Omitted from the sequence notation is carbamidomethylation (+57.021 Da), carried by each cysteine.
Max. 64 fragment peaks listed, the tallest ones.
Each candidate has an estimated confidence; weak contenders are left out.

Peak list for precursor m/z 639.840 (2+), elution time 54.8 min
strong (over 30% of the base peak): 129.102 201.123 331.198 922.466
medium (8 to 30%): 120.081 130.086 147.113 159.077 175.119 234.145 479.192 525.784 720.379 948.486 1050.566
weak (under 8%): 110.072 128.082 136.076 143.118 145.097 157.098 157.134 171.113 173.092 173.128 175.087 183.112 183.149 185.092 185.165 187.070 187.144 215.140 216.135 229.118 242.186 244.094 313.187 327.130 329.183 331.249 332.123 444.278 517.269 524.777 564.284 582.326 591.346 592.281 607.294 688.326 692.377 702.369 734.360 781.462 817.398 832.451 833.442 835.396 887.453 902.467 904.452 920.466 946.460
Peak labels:
imm. F 120.081
y1-H2O 129.102
y1-NH3 130.086
y1 147.113
int PS-CO 157.098
int PS 185.092
a2 201.123
y2-H2O 216.135
b2 229.118
y2 234.145
int IK 242.186
y3-H2O 313.187
y3 331.198
int W(+15.99)E 332.123
y4 444.278
int W(+15.99)EF 479.192
y8-NH3^2 517.269
y8^2 525.784
y9^2 582.326
y5 591.346
int W(+15.99)EFI 592.281
b5 688.326
b6-H2O 817.398
b6 835.396
y7-H2O 904.452
y7 922.466
b7 948.486
y8 1050.566
Top hit: DIKW(+15.99)EFIPSK [0.75]
Observed mass: 1277.665 Da

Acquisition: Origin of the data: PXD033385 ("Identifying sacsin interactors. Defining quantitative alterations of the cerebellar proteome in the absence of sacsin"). The study's record names Homo sapiens and Mus musculus. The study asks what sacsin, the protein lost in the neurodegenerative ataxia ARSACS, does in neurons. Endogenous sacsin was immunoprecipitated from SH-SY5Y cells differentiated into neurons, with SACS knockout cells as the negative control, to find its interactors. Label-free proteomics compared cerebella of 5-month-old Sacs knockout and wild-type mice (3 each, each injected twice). The sample: strain: C57BL/6; material: cerebellum; genotype: wild type; extract: whole tissue lysate (8 M urea); method: Orbitrap Exploris 480. The protein sample was treated with trypsin for digestion. The method of fragmentation was HCD.